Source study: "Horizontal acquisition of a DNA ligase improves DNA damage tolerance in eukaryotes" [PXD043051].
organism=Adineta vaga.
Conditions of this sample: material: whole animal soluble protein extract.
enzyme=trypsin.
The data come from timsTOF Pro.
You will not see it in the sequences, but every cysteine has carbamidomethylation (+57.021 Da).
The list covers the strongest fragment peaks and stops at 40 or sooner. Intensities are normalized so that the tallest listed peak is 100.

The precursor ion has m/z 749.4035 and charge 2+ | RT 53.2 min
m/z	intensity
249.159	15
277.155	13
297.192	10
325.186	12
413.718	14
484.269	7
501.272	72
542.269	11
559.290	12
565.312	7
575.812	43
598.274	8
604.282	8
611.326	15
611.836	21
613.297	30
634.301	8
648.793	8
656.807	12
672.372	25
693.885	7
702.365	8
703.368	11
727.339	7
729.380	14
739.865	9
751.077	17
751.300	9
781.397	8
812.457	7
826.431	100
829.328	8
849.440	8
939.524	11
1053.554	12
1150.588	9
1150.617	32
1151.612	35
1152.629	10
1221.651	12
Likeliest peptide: IYAPNLPEVPQEK (99%)
Peak labels: 501.27 = y4, 729.38 = y6 +EV, 826.43 = y7 +P, 413.72 = y7^2, 939.52 = y8 +L, 1053.55 = y9 +N, 1150.62 = y10 +P, 575.81 = y10^2, 1221.65 = y11 +A, 611.33 = y11^2, 277.16 = b2 +IY, 559.29 = b5 +APN, 672.37 = b6 +L, 542.27 = b5-NH3, 249.16 = a2, 325.19 = internal PNL, 1151.61 = y10+i